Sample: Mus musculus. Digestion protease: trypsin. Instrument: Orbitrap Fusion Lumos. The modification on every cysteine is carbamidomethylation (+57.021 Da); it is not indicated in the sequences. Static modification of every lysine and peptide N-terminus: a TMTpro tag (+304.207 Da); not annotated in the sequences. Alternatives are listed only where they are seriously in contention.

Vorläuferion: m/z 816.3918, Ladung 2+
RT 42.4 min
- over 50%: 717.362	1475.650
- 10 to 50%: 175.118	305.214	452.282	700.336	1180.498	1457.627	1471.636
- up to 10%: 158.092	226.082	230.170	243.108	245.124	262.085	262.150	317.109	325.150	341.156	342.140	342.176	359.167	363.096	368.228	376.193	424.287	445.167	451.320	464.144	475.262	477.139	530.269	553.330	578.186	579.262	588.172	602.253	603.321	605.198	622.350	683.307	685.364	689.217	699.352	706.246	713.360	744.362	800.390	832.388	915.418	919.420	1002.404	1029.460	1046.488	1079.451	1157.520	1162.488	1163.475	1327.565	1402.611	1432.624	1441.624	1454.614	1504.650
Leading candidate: FTCSDNQVNSR
How sure: 99%
Chemical formula: C60[13C]7H107N19[15N]2O24S | Error: -0.2 ppm | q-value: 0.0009 | Protein: Cation-independent mannose-6-phosphate receptor (Igf2r, Q07113) | Precursor neutral mass: 1630.769 Da
Peaks accounted for: 158.092: y1-NH3+, 175.118: y1+, 243.108: int(NQ), 245.124: y2-NH3+, 262.085: int(TC), 262.150: y2+, 305.214: tag ion, 317.109: int(SDN), 342.176: int(NQV), 359.167: y3-NH3+, 363.096: int(CSD), 376.193: y3+, 424.287: a1+, 445.167: int(SDNQ), 452.282: b1+, 464.144: int(TCSD), 475.262: y4+, 477.139: int(CSDN), 553.330: b2+, 603.321: y5+, 685.364: a3+, 699.352: y6-H2O+, 700.336: y6-NH3+, 713.360: b3+, 717.362: y6+, 800.390: b4+, 832.388: y7+, 915.418: b5+, 919.420: y8+, 1029.460: b6+, 1079.451: y9+, 1157.520: b7+, 1162.488: y10-H2O+, 1163.475: y10-NH3+, 1180.498: y10+